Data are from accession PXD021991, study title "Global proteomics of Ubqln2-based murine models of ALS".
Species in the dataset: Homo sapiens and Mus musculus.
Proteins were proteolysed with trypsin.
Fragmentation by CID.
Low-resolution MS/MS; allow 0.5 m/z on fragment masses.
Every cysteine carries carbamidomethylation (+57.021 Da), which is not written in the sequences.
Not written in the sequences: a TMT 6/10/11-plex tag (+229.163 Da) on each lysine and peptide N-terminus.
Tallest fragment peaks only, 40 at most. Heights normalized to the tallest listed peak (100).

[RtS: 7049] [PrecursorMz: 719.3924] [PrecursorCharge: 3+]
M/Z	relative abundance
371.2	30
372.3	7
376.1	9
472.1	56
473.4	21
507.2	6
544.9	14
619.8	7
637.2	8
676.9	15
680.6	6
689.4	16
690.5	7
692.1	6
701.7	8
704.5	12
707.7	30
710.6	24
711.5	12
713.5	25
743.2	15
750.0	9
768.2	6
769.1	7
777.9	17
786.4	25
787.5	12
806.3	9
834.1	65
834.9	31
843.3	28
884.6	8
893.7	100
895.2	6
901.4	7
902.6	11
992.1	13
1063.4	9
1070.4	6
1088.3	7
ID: NYPLPSPAATEGGSLTPVR
Match confidence: 0.90
Mass error: +3.6 ppm
Explained intensity: 57%
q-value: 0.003
Protein's organism: Mus musculus
Stretches of unproven order: N1-Y2, P3-S6, P7-G13, S14-L15, P17-R19
Fragment ions: 893.7 [b16++], 834.1 [b15-H2O++], 472.1 [y4], 371.2 [y3], 843.3 [b15++], 786.4 [y8 or b14++], 713.5 [precursor-H2O+++], 689.4 [a4], 676.9 [b11-H2O++], 743.2 [b13++], 884.6 [b16-H2O++ or b6-NH3], 372.3 [y3 M+1], 901.4 [b6], 507.2 [b2]